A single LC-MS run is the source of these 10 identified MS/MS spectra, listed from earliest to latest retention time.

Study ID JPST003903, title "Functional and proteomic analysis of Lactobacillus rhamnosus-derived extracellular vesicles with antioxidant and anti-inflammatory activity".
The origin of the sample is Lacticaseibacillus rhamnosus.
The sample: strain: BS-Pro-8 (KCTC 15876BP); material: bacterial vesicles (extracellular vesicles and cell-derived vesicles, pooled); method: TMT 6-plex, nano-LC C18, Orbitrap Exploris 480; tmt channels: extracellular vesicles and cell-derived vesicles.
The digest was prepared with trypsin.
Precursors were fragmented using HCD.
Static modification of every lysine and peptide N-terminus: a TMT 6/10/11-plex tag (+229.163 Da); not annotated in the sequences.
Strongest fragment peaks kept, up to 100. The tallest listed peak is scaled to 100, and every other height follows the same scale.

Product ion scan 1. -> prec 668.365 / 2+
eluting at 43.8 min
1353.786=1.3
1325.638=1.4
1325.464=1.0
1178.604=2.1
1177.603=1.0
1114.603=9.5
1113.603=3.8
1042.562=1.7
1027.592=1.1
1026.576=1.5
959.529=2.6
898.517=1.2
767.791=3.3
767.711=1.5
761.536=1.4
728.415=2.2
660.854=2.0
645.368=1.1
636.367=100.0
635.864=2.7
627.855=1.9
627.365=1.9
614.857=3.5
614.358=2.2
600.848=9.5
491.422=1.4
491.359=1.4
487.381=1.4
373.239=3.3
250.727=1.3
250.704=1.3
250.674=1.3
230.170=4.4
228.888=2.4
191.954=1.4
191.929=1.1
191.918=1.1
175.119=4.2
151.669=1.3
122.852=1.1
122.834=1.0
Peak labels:
175.119: y1
230.170: whole tag
627.365: y6-H2O
636.367: precursor-CH4SO^2
645.368: y6
728.415: b5-CH4SO
898.517: b7-CH4SO
959.529: y9
1026.576: b8-CH4SO
Candidate: M(ox)NTVTLGQAR
Confidence: probable, 90%
Cleavages seen: 3 of 9

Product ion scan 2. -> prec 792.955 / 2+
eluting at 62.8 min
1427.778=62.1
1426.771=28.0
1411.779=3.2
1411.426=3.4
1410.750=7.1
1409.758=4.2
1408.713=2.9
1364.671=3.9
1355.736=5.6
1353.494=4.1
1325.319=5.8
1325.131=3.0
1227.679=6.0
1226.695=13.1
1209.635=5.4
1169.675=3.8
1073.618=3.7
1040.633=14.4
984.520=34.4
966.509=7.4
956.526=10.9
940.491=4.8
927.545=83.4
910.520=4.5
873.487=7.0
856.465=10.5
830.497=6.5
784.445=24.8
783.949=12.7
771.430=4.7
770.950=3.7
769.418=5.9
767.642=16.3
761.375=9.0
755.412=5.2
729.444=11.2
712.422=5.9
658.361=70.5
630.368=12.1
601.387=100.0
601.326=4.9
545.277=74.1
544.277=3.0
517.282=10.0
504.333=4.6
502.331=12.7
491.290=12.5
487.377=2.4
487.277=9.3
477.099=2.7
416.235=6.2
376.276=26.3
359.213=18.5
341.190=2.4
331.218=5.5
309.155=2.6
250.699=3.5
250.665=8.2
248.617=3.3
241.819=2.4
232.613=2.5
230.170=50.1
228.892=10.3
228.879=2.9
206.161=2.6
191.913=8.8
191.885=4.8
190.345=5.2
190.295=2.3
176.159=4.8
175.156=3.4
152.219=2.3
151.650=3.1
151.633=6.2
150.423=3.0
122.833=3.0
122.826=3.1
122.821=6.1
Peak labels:
230.170: whole tag
331.218: a1
359.213: b1
376.276: y1
416.235: b2
504.333: y2
517.282: a3
545.277: b3
601.387: y3
630.368: a4
658.361: b4
712.422: y4-NH3
729.444: y4
755.412: b5
783.949: precursor-H2O^2
784.445: precursor-NH3^2
830.497: y5
856.465: b6
910.520: y6-NH3
927.545: y6
956.526: a7
966.509: b7-H2O
984.520: b7
1040.633: y7
1169.675: y8
1209.635: b9
1226.695: y9
Candidate: EGELPTQPQK
Confidence: secure, 99%
Cleavages seen: 9 of 9

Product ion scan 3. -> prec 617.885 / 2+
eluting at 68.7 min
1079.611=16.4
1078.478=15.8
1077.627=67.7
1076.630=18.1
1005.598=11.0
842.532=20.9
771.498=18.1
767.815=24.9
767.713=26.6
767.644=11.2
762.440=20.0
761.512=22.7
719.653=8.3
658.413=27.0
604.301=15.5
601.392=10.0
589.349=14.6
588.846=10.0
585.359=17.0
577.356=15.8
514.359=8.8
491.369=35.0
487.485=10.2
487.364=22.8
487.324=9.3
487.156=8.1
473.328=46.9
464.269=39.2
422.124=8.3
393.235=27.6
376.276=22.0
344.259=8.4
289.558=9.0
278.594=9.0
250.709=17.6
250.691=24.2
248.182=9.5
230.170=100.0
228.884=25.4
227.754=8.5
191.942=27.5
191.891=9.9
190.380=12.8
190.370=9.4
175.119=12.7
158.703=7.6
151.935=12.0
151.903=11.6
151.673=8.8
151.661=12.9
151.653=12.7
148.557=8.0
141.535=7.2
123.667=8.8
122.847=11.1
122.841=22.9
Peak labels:
230.170: whole tag
376.276: y1
393.235: b1
464.269: b2
473.328: y2
577.356: b3
601.392: y4
658.413: y5
762.440: b6
771.498: y6
842.532: y7
Candidate: YALGGAPK
Confidence: secure, 99%
Cleavages seen: 6 of 7

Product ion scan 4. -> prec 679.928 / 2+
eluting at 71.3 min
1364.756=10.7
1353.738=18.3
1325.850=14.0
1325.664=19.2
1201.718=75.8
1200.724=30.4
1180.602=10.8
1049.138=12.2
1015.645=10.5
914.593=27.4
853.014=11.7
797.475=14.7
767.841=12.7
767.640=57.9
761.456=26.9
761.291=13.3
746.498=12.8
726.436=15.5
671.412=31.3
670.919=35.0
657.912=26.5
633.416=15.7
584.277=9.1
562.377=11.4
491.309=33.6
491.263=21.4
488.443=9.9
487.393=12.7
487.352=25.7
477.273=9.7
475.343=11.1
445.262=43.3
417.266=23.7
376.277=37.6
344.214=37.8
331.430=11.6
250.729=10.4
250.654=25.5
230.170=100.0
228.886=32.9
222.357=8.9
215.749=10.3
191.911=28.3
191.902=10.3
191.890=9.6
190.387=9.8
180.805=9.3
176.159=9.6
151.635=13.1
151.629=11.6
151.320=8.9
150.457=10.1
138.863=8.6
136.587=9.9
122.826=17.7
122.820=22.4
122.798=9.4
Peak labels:
230.170: whole tag
344.214: b1
376.277: y1
417.266: a2
445.262: b2
475.343: y2
562.377: y3
633.416: y4
670.919: precursor-H2O^2
671.412: precursor-NH3^2
726.436: b5
746.498: y5
797.475: b6
914.593: y7
1015.645: y8
Candidate: NTPALASVK
Confidence: secure, 99%
Cleavages seen: 7 of 8

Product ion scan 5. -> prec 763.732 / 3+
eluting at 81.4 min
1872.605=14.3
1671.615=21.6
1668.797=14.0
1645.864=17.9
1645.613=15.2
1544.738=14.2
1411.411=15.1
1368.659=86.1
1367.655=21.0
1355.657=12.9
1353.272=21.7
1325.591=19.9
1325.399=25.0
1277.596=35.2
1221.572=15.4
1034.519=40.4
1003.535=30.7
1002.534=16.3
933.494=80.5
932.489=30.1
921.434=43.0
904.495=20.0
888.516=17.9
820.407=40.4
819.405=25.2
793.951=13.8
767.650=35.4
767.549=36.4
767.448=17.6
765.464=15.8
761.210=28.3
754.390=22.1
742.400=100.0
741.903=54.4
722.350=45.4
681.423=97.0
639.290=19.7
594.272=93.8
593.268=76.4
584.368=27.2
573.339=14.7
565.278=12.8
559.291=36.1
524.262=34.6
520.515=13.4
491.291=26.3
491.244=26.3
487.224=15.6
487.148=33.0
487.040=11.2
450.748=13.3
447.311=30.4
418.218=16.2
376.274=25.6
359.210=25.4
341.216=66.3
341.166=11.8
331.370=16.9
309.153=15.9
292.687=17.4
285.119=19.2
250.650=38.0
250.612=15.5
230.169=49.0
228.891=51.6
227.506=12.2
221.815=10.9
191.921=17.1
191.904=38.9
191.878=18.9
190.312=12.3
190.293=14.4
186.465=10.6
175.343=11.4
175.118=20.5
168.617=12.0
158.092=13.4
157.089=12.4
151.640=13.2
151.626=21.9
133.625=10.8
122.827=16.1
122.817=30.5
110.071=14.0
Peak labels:
110.071: immonium H
230.169: whole tag
292.687: y3^2
341.216: y4^2
359.210: b1
376.274: y1
447.311: y2
584.368: y3
681.423: y4
742.400: precursor-CH4SO^3
921.434: b7
1034.519: b8
1277.596: b11
Candidate: ESESTTGIGEGIAM(ox)PHAK
Confidence: probable, 90%
Cleavages seen: 8 of 17

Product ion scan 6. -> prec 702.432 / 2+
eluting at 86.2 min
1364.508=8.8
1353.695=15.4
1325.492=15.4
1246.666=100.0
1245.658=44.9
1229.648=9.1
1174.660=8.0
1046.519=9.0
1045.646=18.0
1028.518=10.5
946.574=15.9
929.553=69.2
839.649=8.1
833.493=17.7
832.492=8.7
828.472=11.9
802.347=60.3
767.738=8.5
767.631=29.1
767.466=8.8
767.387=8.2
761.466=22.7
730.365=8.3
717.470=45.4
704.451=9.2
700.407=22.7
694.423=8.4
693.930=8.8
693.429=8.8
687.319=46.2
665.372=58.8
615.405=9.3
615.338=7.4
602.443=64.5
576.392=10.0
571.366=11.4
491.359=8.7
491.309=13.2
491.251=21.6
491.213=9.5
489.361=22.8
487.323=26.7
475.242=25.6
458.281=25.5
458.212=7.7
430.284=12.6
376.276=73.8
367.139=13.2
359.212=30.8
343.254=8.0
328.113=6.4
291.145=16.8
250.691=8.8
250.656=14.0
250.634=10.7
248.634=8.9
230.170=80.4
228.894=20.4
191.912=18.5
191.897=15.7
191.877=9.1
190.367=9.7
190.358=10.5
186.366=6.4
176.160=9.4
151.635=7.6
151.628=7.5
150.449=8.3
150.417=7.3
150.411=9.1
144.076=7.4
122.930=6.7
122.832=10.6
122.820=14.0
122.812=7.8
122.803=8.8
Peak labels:
230.170: whole tag
359.212: b1
376.276: y1
430.284: a2
458.281: b2
489.361: y2
571.366: b3
576.392: y3
693.429: precursor-H2O^2
693.930: precursor-H2O^2+i
700.407: b4
704.451: y4
828.472: b5
833.493: y5
929.553: y6-NH3
946.574: y6
1045.646: y7
Candidate: EVLEQSLK
Confidence: secure, 99%
Cleavages seen: 7 of 7

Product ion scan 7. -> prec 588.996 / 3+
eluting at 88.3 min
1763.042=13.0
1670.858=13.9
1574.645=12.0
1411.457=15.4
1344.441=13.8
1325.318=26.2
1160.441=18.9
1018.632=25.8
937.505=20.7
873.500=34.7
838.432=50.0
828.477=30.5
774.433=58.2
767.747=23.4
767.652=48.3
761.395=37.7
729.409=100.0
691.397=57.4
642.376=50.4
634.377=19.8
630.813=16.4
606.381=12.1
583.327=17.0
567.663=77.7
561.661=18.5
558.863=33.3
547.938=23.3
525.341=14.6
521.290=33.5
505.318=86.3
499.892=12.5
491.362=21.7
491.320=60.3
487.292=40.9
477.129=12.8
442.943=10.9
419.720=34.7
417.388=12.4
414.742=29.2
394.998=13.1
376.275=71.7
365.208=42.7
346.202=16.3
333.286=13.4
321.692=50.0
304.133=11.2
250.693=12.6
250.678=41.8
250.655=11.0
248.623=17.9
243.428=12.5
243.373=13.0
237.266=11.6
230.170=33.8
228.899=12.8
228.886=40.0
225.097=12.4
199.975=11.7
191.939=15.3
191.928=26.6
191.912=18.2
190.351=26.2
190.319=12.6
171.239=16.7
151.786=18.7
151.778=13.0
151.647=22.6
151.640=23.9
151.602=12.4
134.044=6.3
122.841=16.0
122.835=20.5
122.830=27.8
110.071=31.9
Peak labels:
110.071: immonium H
230.170: whole tag
304.133: int(GM(ox)V)
321.692: y3^2
365.208: y4^2
376.275: y1
414.742: y5^2
505.318: y2
521.290: b3
567.663: precursor-CH4SO^3
606.381: a4
634.377: b4
642.376: y3
691.397: b5
729.409: y4
774.433: b6-CH4SO
828.477: y5
838.432: b6
873.500: b7-CH4SO
937.505: b7
Candidate: SGFIGM(ox)VVSHEK
Confidence: secure, 99%
Cleavages seen: 9 of 11

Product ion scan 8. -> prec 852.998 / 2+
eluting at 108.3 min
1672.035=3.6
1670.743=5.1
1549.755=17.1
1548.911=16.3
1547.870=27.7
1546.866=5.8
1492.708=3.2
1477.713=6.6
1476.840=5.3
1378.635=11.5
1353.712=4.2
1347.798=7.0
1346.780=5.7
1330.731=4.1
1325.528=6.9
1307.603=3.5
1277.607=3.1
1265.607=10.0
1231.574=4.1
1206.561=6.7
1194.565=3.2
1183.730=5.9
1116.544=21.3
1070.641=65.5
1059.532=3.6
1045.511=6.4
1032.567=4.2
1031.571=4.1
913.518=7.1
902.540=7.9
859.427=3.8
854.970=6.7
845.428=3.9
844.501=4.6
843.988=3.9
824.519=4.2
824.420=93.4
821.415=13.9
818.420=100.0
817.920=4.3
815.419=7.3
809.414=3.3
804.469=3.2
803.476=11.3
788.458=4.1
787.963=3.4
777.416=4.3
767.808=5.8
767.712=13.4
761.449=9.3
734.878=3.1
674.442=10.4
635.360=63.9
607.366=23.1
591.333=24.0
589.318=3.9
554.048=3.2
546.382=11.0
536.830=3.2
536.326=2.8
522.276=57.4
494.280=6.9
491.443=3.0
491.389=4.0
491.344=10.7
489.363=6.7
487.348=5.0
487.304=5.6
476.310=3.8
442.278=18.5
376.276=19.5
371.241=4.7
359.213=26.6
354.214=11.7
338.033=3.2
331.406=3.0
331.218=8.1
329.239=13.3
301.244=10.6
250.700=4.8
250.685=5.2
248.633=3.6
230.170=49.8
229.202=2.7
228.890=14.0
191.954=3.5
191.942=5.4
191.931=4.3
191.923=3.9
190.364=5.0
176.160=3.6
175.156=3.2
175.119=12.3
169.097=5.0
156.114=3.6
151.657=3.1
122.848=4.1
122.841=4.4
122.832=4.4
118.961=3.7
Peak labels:
230.170: whole tag
331.218: a1
359.213: b1
376.276: y1
487.304: y7^2
489.363: y2
494.280: a2
522.276: b2
546.382: y3
607.366: a3
635.360: b3
674.442: y4
803.476: y5
843.988: precursor-H2O^2
844.501: precursor-NH3^2
902.540: y6
1031.571: b7
1032.567: b7+i
1070.641: y8
1183.730: y9
1346.780: y10
Candidate: EYIPAVEQGLK
Confidence: secure, 99%
Cleavages seen: 10 of 10

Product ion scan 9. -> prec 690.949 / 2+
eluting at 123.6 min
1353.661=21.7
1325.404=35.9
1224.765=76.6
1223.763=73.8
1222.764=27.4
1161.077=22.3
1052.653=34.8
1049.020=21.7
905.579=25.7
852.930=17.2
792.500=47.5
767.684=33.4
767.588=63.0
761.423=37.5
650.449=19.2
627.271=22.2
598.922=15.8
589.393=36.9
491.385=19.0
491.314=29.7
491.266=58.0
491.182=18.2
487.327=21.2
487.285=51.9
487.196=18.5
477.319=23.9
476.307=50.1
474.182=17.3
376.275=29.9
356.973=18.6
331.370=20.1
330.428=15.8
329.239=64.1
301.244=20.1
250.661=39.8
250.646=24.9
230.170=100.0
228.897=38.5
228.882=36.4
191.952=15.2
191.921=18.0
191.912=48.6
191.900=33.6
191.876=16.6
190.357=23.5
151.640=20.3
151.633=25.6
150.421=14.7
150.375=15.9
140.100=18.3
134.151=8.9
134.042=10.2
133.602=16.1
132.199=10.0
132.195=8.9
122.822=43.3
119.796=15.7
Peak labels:
230.170: whole tag
301.244: a1
329.239: b1
376.275: y1
476.307: b2
477.319: y2
589.393: b3
792.500: y5
905.579: y6
1052.653: y7
Candidate: VFITTLTK
Confidence: secure, 99%
Cleavages seen: 5 of 7

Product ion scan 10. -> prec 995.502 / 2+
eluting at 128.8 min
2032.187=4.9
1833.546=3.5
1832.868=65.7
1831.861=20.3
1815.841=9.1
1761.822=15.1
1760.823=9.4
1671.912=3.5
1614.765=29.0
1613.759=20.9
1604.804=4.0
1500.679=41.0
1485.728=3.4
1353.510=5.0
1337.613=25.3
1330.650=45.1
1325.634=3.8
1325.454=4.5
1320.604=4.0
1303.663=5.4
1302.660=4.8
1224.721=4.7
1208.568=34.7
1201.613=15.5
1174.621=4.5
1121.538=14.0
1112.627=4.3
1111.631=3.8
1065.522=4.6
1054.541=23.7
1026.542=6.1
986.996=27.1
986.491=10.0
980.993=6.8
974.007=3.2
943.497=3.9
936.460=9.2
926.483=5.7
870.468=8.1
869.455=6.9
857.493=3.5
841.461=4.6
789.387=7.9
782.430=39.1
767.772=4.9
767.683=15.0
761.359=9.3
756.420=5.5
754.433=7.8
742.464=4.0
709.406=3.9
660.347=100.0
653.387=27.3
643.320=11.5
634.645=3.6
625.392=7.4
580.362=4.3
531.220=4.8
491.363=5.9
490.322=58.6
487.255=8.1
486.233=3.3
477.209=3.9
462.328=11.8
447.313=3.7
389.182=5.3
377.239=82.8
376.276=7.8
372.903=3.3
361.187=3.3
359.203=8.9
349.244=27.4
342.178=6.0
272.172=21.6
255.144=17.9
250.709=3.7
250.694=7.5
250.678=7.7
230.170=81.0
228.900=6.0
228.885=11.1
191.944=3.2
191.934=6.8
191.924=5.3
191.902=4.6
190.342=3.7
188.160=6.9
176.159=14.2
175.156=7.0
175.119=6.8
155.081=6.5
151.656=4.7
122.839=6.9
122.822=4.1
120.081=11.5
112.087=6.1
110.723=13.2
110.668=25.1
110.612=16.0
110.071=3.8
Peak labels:
112.087: immonium R-NH3
120.081: immonium F
155.081: int(PG)
175.119: y1
230.170: whole tag
255.144: y2-NH3
272.172: y2
342.178: y3-NH3
349.244: a1
359.203: y3
377.239: b1
389.182: int(PGFS)
462.328: a2
486.233: int(PGFSP)
490.322: b2
625.392: a3
643.320: y6-NH3
653.387: b3
660.347: y6
754.433: a4
782.430: b4
789.387: y7
841.461: a5
869.455: b5
926.483: b6
936.460: y8
986.491: precursor-H2O^2
1026.542: a7
1054.541: b7
1121.538: y10
1201.613: b8
1208.568: y11
1302.660: a9
1303.663: a9+i
1330.650: b9
1337.613: y12
1500.679: y13
1613.759: y14
1614.765: b12-NH3
Candidate: FLYESGQFEPGFSPR
Confidence: secure, 99%
Cleavages seen: 12 of 14